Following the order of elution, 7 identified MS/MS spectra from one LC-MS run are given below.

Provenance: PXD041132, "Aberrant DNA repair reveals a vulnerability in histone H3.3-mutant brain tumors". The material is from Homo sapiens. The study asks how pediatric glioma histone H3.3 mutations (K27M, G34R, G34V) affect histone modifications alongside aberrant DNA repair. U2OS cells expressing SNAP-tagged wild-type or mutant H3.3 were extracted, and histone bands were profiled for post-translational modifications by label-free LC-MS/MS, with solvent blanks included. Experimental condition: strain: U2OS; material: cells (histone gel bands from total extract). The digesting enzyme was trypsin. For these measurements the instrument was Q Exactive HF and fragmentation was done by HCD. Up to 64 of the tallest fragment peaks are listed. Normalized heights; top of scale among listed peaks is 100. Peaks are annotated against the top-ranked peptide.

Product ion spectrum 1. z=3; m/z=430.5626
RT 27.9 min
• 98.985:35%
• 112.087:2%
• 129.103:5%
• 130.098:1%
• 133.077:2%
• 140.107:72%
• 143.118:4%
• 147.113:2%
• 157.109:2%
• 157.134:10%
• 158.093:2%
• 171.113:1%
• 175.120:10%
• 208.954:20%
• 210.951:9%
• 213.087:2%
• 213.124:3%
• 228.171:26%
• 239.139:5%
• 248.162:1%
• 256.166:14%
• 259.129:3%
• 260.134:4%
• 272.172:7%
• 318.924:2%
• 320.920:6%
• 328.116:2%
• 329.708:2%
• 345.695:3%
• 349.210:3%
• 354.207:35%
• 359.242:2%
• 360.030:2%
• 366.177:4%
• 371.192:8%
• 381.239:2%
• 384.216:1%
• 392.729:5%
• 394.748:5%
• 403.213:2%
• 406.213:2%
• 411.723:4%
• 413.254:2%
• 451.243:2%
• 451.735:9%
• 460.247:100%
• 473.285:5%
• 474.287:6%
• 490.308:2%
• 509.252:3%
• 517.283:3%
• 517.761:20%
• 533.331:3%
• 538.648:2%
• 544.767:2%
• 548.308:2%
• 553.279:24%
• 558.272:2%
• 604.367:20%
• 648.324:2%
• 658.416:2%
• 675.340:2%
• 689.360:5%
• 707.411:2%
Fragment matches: 175.12 = y1 +R, 272.17 = y2 +P, 707.41 = y6, 354.21 = y6²⁺, 411.72 = y7²⁺ +D, 460.25 = y8²⁺ +P, 517.76 = y9²⁺ +D, 553.28 = y10²⁺ +A, 256.17 = b2 +K[Propionyl]A, 371.19 = b3 +D, 157.11 = y1-H2O, 158.09 = y1-NH3, 548.31 = y4-NH3, 345.70 = y6-NH3²⁺, 451.24 = y8-H2O²⁺, 451.74 = y8-NH3²⁺, 509.25 = y9-NH3²⁺, 544.77 = y10-NH3²⁺, 239.14 = b2-NH3, 157.13 = a1, 228.17 = a2, 213.09 = int. DP, 328.12 = int. DPD, 648.32 = int. PDAAHR, 112.09 = immonium R-NH3
Suggested sequence: K[Propionyl]ADPDAAHRPR [probable, 90%]

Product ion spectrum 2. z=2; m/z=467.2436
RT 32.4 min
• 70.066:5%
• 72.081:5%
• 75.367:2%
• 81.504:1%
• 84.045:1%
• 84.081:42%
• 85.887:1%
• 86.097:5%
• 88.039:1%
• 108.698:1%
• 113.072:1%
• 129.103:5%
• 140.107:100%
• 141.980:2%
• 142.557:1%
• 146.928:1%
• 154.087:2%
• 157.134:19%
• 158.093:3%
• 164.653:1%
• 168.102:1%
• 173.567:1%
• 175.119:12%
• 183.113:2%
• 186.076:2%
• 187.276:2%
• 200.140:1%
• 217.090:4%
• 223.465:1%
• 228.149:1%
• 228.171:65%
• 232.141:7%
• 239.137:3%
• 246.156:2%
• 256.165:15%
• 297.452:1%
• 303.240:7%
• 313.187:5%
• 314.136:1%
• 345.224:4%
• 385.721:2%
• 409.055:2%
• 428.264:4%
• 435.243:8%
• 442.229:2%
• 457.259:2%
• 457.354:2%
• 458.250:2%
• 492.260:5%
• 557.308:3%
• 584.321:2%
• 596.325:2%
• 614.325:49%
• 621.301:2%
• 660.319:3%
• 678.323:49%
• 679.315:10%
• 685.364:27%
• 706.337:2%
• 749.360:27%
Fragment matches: 175.12 = y1 +R, 232.14 = y2 +G, 345.22 = y3 +L, 492.26 = y4 +M[Oxidation], 621.30 = y5 +E, 678.32 = y6 +G, 749.36 = y7 +A, 256.17 = b2 +K[Propionyl]A, 313.19 = b3 +G, 442.23 = b4 +E, 158.09 = y1-NH3, 428.26 = y4-CH4SO, 614.33 = y6-CH4SO, 660.32 = y6-H2O, 685.36 = y7-CH4SO, 239.14 = b2-NH3, 157.13 = a1, 228.17 = a2, 435.24 = prec-CH4SO²⁺, 84.05 = immonium E-H2O, 86.10 = immonium L/I
Suggested sequence: K[Propionyl]AGEM[Oxidation]LGR [probable, 85%]

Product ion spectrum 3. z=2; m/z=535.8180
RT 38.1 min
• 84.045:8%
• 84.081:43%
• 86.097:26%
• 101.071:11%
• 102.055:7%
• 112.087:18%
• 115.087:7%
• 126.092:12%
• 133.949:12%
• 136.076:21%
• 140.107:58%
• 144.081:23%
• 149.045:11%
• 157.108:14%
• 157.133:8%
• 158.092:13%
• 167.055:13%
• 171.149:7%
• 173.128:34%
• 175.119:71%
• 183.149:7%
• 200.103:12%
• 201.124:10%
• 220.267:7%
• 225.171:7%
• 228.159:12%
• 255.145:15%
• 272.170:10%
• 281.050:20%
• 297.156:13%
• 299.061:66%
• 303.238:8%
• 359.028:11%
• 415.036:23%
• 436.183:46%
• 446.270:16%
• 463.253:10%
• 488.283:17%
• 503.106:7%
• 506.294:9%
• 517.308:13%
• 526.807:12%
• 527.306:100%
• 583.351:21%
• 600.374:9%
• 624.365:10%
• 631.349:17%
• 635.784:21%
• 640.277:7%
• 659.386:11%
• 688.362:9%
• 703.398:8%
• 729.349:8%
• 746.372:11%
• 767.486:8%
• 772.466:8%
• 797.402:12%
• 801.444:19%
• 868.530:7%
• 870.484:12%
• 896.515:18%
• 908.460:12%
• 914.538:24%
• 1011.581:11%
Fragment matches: 175.12 = y1 +R, 488.28 = y3 +K[Propionyl]E, 688.36 = y5 +AE, 801.44 = y6 +L, 914.54 = y7 +L, 583.35 = b5, 767.49 = b6 +K[Propionyl], 896.52 = b7 +E, 157.11 = y1-H2O, 158.09 = y1-NH3, 868.53 = a7, 526.81 = prec-H2O²⁺, 527.31 = prec-NH3²⁺, 84.05 = immonium E-H2O, 86.10 = immonium L/I, 102.06 = immonium E, 112.09 = immonium R-NH3
Suggested sequence: RLLAEK[Propionyl]ER [probable, 90%]

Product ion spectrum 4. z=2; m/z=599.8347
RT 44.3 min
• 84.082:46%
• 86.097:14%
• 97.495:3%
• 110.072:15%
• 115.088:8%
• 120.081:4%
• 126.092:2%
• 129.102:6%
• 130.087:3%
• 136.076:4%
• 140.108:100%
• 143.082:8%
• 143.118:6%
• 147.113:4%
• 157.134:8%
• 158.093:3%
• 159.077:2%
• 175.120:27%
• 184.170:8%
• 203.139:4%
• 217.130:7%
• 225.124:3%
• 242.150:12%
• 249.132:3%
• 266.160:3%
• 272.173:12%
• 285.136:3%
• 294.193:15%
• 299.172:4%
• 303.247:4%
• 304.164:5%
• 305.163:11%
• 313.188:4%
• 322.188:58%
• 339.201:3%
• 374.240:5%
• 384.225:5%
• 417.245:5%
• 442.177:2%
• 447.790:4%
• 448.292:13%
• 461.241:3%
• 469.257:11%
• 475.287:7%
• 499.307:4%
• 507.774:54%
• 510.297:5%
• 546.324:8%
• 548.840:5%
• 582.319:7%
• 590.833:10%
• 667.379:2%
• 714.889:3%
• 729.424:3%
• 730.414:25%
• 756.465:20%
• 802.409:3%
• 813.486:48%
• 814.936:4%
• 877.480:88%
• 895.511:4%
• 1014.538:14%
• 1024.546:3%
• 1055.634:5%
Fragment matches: 175.12 = y1 +R, 304.16 = y2 +E, 417.25 = y3 +L, 730.41 = y5 +EK[Propionyl], 877.48 = y6 +F, 1014.54 = y7 +H, 507.77 = y7²⁺, 322.19 = b2 +K[Propionyl]H, 469.26 = b3 +F, 895.51 = b6 +EK[Propionyl]L, 1024.55 = b7 +E, 158.09 = y1-NH3, 305.16 = b2-NH3, 157.13 = a1, 294.19 = a2, 590.83 = prec-H2O²⁺, 285.14 = int. HF, 461.24 = int. FEK[Propionyl], 86.10 = immonium L/I, 110.07 = immonium H, 120.08 = immonium F
Suggested sequence: K[Propionyl]HFEK[Propionyl]LER [probable, 90%]

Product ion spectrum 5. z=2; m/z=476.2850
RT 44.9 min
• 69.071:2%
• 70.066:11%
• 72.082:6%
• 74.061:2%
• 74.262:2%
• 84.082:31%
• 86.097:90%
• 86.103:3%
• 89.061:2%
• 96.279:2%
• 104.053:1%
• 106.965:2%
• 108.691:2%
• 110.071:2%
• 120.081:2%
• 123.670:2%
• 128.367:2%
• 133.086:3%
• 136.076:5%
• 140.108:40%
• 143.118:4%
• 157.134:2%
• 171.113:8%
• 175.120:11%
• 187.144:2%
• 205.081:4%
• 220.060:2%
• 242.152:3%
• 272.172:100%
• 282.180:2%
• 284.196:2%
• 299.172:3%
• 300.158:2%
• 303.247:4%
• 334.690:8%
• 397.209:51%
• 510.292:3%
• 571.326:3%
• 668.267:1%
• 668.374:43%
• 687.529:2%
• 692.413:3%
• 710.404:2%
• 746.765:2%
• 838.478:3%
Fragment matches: 175.12 = y1 +R, 272.17 = y2 +P, 571.33 = y4 +K[Propionyl]D, 668.37 = y5 +P, 334.69 = y5²⁺, 838.48 = y7 +GI, 171.11 = b2 +LG, 284.20 = b3 +I, 143.12 = a2, 282.18 = int. PK[Propionyl], 300.16 = int. K[Propionyl]D, 397.21 = int. PK[Propionyl]D, 510.29 = int. IPK[Propionyl]D, 70.07 = immonium P, 86.10 = immonium L/I
Suggested sequence: LGIPK[Propionyl]DPR [probable, 90%]

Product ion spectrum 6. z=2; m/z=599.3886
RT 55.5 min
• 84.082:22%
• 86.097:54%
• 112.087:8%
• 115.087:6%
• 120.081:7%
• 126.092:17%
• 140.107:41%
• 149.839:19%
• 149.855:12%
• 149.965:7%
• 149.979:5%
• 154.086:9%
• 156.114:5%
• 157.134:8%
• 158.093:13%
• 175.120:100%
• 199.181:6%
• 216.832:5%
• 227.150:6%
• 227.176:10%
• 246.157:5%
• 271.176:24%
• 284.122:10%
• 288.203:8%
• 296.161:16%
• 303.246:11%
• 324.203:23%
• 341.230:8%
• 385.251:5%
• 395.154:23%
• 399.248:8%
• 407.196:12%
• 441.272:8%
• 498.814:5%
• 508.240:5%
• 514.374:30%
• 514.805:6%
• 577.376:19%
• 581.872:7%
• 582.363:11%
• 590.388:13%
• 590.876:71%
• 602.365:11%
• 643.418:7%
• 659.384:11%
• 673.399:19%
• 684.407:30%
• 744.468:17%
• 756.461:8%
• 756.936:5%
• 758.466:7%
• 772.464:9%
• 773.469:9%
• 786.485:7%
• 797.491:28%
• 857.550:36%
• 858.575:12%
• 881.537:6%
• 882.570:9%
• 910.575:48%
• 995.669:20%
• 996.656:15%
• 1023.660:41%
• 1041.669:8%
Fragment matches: 175.12 = y1 +R, 288.20 = y2 +L, 514.37 = y4 +LL, 643.42 = y5 +E, 744.47 = y6 +T, 857.55 = y7 +L, 341.23 = b2 +K[Propionyl]R, 684.41 = b5 +LTE, 797.49 = b6 +L, 399.25 = b6²⁺, 910.58 = b7 +L, 1023.66 = b8 +L, 158.09 = y1-NH3, 271.18 = y2-NH3, 498.81 = y8-NH3²⁺, 324.20 = b2-NH3, 157.13 = a1, 995.67 = a8, 590.39 = prec-H2O²⁺, 590.88 = prec-NH3²⁺, 199.18 = int. LL-CO, 227.18 = int. LL, 86.10 = immonium L/I, 112.09 = immonium R-NH3
Suggested sequence: K[Propionyl]RLTELLLR [probable, 90%]

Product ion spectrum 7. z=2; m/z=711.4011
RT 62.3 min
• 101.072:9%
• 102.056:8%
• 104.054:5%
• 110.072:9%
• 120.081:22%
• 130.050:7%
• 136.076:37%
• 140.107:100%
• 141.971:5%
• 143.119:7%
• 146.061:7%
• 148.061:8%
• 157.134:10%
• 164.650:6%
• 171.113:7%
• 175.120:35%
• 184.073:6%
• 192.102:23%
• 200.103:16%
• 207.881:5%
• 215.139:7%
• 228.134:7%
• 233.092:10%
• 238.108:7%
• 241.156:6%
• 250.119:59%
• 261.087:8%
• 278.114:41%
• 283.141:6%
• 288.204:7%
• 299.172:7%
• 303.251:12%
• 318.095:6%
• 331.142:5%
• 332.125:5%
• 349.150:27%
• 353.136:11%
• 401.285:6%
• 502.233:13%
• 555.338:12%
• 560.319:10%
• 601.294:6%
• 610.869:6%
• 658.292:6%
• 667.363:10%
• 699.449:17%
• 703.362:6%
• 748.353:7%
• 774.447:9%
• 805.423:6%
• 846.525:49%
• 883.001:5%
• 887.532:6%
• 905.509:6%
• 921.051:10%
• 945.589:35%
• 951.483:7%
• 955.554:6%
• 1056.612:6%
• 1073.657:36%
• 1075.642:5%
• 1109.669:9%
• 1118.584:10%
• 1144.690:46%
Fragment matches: 175.12 = y1 +R, 288.20 = y2 +I, 401.29 = y3 +L, 699.45 = y5 +NK[Propionyl], 846.53 = y6 +F, 945.59 = y7 +V, 1073.66 = y8 +Q, 1144.69 = y9 +A, 278.11 = b2 +NY, 349.15 = b3 +A, 1056.61 = y8-NH3, 261.09 = b2-NH3, 331.14 = b3-H2O, 332.13 = b3-NH3, 250.12 = a2, 200.10 = int. AQ, 228.13 = int. QV, 299.17 = int. NK[Propionyl], 101.07 = immonium Q, 120.08 = immonium F, 136.08 = immonium Y
Suggested sequence: NYAQVFNK[Propionyl]LIR [probable, 90%]